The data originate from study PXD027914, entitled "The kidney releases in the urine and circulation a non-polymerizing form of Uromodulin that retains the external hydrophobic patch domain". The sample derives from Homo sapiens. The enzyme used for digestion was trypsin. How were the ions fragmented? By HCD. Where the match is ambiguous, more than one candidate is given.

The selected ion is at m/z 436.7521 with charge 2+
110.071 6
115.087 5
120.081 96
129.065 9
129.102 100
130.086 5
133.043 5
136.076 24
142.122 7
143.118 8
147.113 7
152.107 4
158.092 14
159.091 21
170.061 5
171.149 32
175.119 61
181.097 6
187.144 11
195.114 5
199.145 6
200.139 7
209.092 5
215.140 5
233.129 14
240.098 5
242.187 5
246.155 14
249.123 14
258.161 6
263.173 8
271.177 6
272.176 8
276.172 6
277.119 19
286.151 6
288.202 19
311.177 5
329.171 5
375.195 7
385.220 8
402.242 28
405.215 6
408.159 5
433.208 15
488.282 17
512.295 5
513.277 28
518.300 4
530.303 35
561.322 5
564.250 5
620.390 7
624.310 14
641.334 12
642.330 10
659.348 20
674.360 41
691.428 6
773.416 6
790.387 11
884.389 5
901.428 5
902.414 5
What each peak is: y1-NH3 = 158.092; W immonium = 159.091; a2 = 171.149; y1 = 175.119; b2 = 199.145; y2 = 246.155; y5-NH3++ = 329.171; y3 = 375.195; b3 = 385.220; y4 = 488.282; y5 = 674.360; y6 = 773.416
Candidate sequences:
- VVWIEAR - 0.99
Error: -2.2 ppm
Matched intensity: 26%
Bonds covered: 6 of 6
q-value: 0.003
Protein match: Protocadherin Fat 4 (FAT4, Q6V0I7)
Position in protein: 2636-2642
Protein's organism: Homo sapiens